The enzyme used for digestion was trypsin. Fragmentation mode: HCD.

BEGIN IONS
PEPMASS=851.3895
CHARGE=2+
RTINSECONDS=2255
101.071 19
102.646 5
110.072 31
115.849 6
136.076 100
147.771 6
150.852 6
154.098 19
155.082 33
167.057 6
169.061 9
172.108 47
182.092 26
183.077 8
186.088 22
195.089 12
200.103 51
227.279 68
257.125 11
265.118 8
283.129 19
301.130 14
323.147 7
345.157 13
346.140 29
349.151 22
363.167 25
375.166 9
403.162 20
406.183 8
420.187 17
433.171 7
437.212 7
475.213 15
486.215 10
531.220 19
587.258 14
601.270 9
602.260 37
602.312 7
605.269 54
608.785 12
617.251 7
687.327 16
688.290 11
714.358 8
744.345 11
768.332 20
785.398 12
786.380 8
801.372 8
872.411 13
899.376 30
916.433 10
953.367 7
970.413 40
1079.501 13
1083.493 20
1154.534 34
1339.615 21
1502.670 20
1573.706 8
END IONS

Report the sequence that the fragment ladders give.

The neutral mass of the precursor (m/z 851.3895, 2+) is 1700.764 Da.

Beginning at water plus a proton (19.018), read the y ions from the C-terminus:
y2 283.129: +264.111 = tentatively T + Y, order unknown
y? 605.269: +322.140 = a gap, not read here
y? 768.332: +163.063 = Y
y? 899.376: +131.044 = M
y? 970.413: +71.037 = A
y? 1083.493: +113.080 = L/I
y? 1154.534: +71.041 = A
y? 1339.615: +185.081 = tentatively A + N, or G + Q, order unknown
y? 1502.670: +163.055 = Y
y? 1573.706: +71.036 = A
Gap between the last y ion and the whole peptide (MH+): 128.07 = Q

The b ions, taken from the N-terminus, build up from a proton (1.007):
b2 200.103: +199.096 = tentatively A + Q, order unknown
b3 363.167: +163.064 = Y
b4 420.187: +57.020 = G

Between the cleavages of b 420.187 and y 1154.534, by the precursor mass: 128.06 = Q

These steps get as far as QAYGQALAMY[322.140 Da][264.111 Da], leaving the gaps open. Leu and Ile weigh the same, so both are written L.

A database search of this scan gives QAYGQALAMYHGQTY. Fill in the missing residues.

Gap 322.140 -> HGQ (322.139)
Gap 264.111 -> TY (264.111)
Peptide mass: 1700.762 Da (calculated).

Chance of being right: 99%
Assignments: a1 101.07; immonium H 110.07; immonium Y 136.08; a2 172.11; b2-H2O 182.09; b2-NH3 183.08; int GQ 186.09; int HG 195.09; b2 200.10; int GQA 257.13; y2-H2O 265.12; y2 283.13; int YH 301.13; int HGQ 323.15; b3-H2O 345.16; b3-NH3 346.14; int YGQ 349.15; b3 363.17; b4-NH3 403.16; b4 420.19; b5-NH3 531.22; y5-H2O 587.26; b6-H2O 601.27; b6-NH3 602.26; y5 605.27; b11-H2O^2 608.79; b7-H2O 714.36; y6 768.33; b8-H2O 785.40; b8-NH3 786.38; y7 899.38; b9-H2O 916.43; y8 970.41; b10-H2O 1079.50; y9 1083.49; y10 1154.53; y12 1339.62; y13 1502.67; y14 1573.71